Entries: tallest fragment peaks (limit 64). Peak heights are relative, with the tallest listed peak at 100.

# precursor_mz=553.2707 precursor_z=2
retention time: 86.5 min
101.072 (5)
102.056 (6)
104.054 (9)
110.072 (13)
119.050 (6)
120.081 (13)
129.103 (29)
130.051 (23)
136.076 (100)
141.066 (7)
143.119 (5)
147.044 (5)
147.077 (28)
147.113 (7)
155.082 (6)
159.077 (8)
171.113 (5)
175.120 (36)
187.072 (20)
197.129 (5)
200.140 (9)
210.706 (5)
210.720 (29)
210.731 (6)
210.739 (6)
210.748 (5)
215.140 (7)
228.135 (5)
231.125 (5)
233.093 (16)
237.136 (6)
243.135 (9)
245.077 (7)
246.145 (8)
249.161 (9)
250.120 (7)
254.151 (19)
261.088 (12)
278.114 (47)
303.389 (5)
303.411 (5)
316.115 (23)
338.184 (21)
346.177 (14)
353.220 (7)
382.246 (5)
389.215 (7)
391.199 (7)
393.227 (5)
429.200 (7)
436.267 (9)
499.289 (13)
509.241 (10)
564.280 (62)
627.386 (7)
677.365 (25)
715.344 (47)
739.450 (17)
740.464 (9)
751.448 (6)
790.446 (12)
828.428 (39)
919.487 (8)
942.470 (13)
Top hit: YNLYYVDR [98%]
Mods: none; Chemical formula: C52H72N12O15; Calculated monoisotopic mass: 1104.5240 Da; Precursor error: +2.6 ppm; Backbone bonds with an ion: 5 of 7; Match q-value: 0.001
Matched peaks:
101.072 (5) = unknown
102.056 (6) = unknown
104.054 (9) = unknown
110.072 (13) = unknown
119.050 (6) = unknown
120.081 (13) = unknown
129.103 (29) = unknown
130.051 (23) = unknown
136.076 (100) = imm. Y
141.066 (7) = unknown
143.119 (5) = unknown
147.044 (5) = unknown
147.077 (28) = unknown
147.113 (7) = unknown
155.082 (6) = unknown
159.077 (8) = unknown
171.113 (5) = unknown
175.120 (36) = y1
187.072 (20) = unknown
197.129 (5) = unknown
200.140 (9) = unknown
210.706 (5) = unknown
210.720 (29) = unknown
210.731 (6) = unknown
210.739 (6) = unknown
210.748 (5) = unknown
215.140 (7) = unknown
228.135 (5) = unknown
231.125 (5) = unknown
233.093 (16) = unknown
237.136 (6) = unknown
243.135 (9) = unknown
245.077 (7) = unknown
246.145 (8) = unknown
249.161 (9) = unknown
250.120 (7) = a2
254.151 (19) = unknown
261.088 (12) = b2-NH3
278.114 (47) = b2
303.389 (5) = unknown
303.411 (5) = unknown
316.115 (23) = unknown
338.184 (21) = unknown
346.177 (14) = unknown
353.220 (7) = unknown
382.246 (5) = unknown
389.215 (7) = y3
391.199 (7) = b3
393.227 (5) = unknown
429.200 (7) = unknown
436.267 (9) = unknown
499.289 (13) = unknown
509.241 (10) = unknown
564.280 (62) = unknown
627.386 (7) = unknown
677.365 (25) = unknown
715.344 (47) = y5
739.450 (17) = unknown
740.464 (9) = unknown
751.448 (6) = unknown
790.446 (12) = unknown
828.428 (39) = y6
919.487 (8) = unknown
942.470 (13) = y7
Probably co-isolated: ADELLPEYR (2+, m/z 553.28): 187.072: b2, 316.115: b3, 338.184: y2, 429.200: b4, 564.280: y4, 677.365: y5, 790.446: y6, 919.487: y7

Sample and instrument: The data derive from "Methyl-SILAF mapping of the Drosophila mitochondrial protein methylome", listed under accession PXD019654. The sample analysed here came from Drosophila melanogaster. The proteins underwent trypsin digestion. Ions fragmented via HCD.